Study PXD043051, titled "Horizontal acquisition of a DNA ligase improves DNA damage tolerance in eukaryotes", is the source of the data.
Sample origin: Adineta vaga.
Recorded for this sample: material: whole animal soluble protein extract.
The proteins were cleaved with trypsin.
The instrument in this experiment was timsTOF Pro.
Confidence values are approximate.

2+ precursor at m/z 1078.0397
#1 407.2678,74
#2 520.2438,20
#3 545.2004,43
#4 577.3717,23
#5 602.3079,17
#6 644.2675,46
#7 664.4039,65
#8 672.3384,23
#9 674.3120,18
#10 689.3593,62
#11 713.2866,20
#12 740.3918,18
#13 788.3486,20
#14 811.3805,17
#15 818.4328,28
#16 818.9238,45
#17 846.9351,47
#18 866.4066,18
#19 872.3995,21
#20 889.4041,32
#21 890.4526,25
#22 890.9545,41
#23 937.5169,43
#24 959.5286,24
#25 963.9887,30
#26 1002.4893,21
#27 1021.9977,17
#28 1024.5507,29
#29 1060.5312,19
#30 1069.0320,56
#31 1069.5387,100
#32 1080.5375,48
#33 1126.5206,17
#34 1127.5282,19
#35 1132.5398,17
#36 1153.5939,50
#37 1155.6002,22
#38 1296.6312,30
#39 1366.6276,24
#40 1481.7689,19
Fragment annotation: y3 = 407.27 | y5 = 577.37 | y6 = 664.40 | y8 = 937.52 | y9 = 1024.55 | y10 = 1153.59 | y13 = 1481.77 | y15(2+) = 818.43 | y16(2+) = 846.94 | y17(2+) = 890.45 | y18(2+) = 963.99 | b5 = 520.24 | b7 = 674.31 | b9 = 889.40 | b10 = 1002.49 | prec-18(2+) = 1069.03 | prec-17(2+) = 1069.54 | y17(2+)+i = 890.95
ID: LDFSGPGNTIESC(+57.02)ISGIFIK
Reliability: 0.95
Molecular formula: C96H151N23O31S; Bonds covered: 12 of 19